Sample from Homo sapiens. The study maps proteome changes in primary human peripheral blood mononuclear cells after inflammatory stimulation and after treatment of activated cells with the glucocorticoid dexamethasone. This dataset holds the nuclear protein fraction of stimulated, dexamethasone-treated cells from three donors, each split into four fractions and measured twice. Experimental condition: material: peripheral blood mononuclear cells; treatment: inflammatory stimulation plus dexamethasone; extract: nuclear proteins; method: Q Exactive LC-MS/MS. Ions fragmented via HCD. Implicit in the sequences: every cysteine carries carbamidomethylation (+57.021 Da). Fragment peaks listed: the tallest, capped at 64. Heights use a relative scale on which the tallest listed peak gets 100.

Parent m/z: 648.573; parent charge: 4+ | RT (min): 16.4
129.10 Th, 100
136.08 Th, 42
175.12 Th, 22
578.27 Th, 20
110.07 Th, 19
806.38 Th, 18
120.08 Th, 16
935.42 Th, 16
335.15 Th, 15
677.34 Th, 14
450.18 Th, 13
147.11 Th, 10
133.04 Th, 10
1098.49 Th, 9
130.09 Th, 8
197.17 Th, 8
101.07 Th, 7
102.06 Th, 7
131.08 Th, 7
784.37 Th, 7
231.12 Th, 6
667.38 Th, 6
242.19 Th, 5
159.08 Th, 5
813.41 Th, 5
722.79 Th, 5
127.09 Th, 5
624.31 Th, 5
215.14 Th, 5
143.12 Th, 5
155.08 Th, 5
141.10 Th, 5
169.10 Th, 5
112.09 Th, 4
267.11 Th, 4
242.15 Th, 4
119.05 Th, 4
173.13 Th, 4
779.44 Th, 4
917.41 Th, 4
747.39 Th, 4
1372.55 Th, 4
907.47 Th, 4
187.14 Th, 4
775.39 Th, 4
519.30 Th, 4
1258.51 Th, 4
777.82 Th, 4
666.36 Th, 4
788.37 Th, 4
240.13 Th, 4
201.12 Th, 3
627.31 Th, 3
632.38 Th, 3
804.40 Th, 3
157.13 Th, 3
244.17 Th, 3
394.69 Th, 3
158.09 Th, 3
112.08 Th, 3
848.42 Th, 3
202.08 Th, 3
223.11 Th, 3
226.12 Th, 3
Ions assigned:
* 335.15 = y(2) +RC
* 450.18 = y(3) +D
* 578.27 = y(4) +K
* 677.34 = y(5) +V
* 806.38 = y(6) +E
* 935.42 = y(7) +E
* 1098.49 = y(8) +Y
* 1258.51 = y(9) +C
* 1372.55 = y(10) +N
* 242.19 = b(2) +KL
* 667.38 = b(12)^2
* 788.37 = y(6)-H2O
* 394.69 = y(6)-H2O^2
* 917.41 = y(7)-H2O
* 777.82 = y(12)-NH3^2
* 101.07 = imm(Q)
* 102.06 = imm(E)
* 110.07 = imm(H)
* 112.09 = imm(R-NH3)
* 133.04 = imm(C(cam))
* 136.08 = imm(Y)
Sequences that fit:
1. KLTGIKHELQANCYEEVKDRC (prob. 0.99)
Species: Homo sapiens | Precursor neutral mass: 2590.263 Da | Order taken from the database: K1-L2, T3-A11, R20-C21